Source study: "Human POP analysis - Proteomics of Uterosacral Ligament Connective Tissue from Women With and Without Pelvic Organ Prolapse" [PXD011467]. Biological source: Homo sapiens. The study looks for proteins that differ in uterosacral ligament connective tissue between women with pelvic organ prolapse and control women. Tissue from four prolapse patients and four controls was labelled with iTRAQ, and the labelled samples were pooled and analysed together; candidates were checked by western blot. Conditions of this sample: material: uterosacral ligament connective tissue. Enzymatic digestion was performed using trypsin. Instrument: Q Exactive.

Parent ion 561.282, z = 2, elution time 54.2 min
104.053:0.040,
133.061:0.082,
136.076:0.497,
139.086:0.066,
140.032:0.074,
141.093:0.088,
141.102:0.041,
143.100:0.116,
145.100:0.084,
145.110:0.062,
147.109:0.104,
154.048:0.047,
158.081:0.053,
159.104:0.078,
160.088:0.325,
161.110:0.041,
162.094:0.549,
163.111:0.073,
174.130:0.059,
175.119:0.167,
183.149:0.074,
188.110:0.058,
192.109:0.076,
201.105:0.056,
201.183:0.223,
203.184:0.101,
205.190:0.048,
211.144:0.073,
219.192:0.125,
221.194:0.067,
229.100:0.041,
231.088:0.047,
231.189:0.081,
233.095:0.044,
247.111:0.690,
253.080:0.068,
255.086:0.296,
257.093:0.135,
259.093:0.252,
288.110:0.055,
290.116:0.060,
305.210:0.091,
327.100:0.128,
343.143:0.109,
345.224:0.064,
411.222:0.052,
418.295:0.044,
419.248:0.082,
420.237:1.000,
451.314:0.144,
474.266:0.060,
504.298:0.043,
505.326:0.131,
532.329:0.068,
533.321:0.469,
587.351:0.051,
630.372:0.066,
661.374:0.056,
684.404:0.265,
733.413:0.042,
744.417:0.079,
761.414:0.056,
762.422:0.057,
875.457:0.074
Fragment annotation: y2 at 247.11, b1 at 420.24, b2 at 533.32, b3 at 630.37, b4 at 761.41, b5 at 875.46, y2-H2O at 229.10, y3-H2O at 343.14, a2 at 505.33, imm M at 104.05, whole tag at 305.21
Peptide candidates:
  (+304.21)-DIPMNPM - strong, 95%
Modified residues: an iTRAQ 8-plex tag on the N-terminus | Formula: C41[13C]7H80N11[15N]O14S2 | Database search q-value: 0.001 | Protein: Antithrombin-III (SERPINC1, P01008) | Taxon: Homo sapiens